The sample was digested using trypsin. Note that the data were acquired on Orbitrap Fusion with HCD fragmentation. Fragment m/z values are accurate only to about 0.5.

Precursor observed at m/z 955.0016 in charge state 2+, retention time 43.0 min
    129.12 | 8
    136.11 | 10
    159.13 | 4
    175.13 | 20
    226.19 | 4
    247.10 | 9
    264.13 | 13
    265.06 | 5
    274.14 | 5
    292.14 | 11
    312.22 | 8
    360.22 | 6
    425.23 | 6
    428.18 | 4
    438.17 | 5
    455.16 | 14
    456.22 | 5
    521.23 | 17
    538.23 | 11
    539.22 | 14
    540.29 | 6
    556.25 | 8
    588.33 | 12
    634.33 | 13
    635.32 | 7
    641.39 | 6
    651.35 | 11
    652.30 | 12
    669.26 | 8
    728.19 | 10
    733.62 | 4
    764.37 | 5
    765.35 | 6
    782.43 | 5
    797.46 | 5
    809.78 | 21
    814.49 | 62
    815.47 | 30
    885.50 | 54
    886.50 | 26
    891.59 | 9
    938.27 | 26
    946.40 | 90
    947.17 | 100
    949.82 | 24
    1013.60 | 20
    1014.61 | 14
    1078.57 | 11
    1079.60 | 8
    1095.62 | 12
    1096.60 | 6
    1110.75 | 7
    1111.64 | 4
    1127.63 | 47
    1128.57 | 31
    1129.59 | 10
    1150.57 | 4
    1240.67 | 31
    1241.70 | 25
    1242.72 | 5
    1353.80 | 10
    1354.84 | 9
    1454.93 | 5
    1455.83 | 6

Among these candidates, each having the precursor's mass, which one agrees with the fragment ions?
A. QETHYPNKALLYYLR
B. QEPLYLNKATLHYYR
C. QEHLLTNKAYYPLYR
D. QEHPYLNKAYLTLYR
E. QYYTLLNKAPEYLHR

E, namely QYYTLLNKAPEYLHR. Matched b and y ion counts: 2 for A, 1 for B, 1 for C, 1 for D and 19 for E.

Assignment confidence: high
Identified fragments:
175.13 y1
312.22 y2
425.23 y3
588.33 y4
814.49 y6
885.50 y7
1013.60 y8
1127.63 y9
1240.67 y10
1353.80 y11
1454.93 y12
728.19 y12^2
809.78 y13^2
292.14 b2
455.16 b3
556.25 b4
669.26 b5
782.43 b6
1095.62 b9
797.46 y6-17
274.14 b2-18
438.17 b3-17
538.23 b4-18
539.22 b4-17
651.35 b5-18
652.30 b5-17
764.37 b6-18
765.35 b6-17
1078.57 b9-17
264.13 a2
641.39 a5
946.40 p-18^2
136.11 Imm-Y
456.22 b3 M+1
540.29 b4-17 M+1
815.47 y6 M+1
886.50 y7 M+1
1014.61 y8 M+1
1079.60 b9-17 M+1
1096.60 b9 M+1
1128.57 y9 M+1
1241.70 y10 M+1
1354.84 y11 M+1